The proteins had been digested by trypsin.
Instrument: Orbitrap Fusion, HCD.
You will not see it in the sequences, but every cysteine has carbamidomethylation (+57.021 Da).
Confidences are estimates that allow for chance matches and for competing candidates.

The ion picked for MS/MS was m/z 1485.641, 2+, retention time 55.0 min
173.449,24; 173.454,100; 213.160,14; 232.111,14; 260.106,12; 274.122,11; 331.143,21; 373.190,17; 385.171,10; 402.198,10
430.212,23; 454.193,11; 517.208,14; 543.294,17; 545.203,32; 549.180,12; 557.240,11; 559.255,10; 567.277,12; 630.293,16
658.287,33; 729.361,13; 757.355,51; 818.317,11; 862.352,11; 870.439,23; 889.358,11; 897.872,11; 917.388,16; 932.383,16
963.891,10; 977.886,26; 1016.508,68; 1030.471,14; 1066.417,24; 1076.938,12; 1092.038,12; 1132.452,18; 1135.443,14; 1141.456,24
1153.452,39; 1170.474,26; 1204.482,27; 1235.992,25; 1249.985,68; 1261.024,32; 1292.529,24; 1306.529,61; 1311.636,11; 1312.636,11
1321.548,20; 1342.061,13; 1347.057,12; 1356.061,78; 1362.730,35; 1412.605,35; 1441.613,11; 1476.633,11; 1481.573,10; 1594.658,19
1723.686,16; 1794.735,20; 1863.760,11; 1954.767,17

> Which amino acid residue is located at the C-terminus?
Alanine, i.e. A.

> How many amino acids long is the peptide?
27 amino acid residues.

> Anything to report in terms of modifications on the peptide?
None.

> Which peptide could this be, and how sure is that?
CVECVGHHSSPACIEACPTEGCIVLGA
ID confidence: 99%

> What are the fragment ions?
* 1016.508 = y10
* 260.106 = b2
* 549.180 = b4
* 1066.417 = b9
* 1153.452 = b10
* 1321.548 = b12
* 1481.573 = b13
* 1594.658 = b14
* 1723.686 = b15
* 862.352 = b15 2+
* 1794.735 = b16
* 897.872 = b16 2+
* 1954.767 = b17
* 977.886 = b17 2+
* 1076.938 = b19 2+
* 1141.456 = b20 2+
* 1249.985 = b22 2+
* 1306.529 = b23 2+
* 1356.061 = b24 2+
* 1412.605 = b25 2+
* 1135.443 = b10-H2O
* 1132.452 = b20-H2O 2+
* 1347.057 = b24-H2O 2+
* 232.111 = a2
* 1476.633 = parent-H2O 2+
* 213.160 = internal IV
* 274.122 = internal CI
* 331.143 = internal GCI
* 373.190 = internal CIV
* 385.171 = internal PTEG
* 430.212 = internal GCIV
* 545.203 = internal PTEGC
* 658.287 = internal PTEGCI

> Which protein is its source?
Ferredoxin (SMUL_0908, A0AA86DYZ5, Sulfurospirillum multivorans), residues 44 to 70.